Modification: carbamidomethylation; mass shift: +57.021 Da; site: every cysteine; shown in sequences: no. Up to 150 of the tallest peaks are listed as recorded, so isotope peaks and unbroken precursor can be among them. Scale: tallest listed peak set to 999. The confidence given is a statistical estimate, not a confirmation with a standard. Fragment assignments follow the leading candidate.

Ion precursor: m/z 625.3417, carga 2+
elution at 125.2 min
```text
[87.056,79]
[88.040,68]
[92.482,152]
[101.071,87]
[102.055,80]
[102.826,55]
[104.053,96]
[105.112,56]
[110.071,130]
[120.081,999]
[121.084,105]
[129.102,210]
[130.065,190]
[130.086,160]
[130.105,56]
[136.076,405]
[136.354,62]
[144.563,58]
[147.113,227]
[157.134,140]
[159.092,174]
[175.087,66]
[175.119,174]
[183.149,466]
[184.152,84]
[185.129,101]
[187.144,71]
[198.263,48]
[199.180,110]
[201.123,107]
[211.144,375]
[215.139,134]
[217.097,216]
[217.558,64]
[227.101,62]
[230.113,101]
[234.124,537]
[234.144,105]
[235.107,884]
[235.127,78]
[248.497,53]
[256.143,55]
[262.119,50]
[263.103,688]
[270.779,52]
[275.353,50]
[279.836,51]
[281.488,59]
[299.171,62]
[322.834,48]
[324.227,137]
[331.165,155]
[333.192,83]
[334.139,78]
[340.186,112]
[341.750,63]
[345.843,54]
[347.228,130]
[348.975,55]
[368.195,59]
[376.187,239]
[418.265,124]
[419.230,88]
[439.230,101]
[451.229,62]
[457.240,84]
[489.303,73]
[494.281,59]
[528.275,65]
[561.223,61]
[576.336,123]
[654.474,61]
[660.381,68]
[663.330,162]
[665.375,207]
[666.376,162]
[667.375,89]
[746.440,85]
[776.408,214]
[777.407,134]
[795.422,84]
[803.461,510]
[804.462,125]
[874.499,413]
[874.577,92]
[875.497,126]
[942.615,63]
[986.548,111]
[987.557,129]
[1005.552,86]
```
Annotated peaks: y1 +K at 147.113, y2 +S at 234.144, y3 +I at 347.228, y4 +A at 418.265, y5 +A at 489.303, y6 +S at 576.336, y8 +GI at 746.440, y9 +G at 803.461, y10 +A at 874.499, b2 +DF at 263.103, b3 +L at 376.187, y1-H2O at 129.102, y1-NH3 at 130.086, a1 at 88.040, a2 at 235.107, internal SAA at 230.113, internal LAGG at 299.171, imm(F) at 120.081, imm(F) M+1 at 121.084, y1-H2O M+1 at 130.105, y9 M+1 at 804.462, y10 M+1 at 875.497
Match: DFLAGGISAAISK (confidence 0.99)
PTMs: none | Theoretical neutral mass: 1248.6714 Da | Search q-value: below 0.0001 | Species: Dicentrarchus labrax

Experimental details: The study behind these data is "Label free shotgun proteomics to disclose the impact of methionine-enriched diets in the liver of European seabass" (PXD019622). Species sampled: Dicentrarchus labrax. Cleaved with trypsin. Note that the instrument was Q Exactive.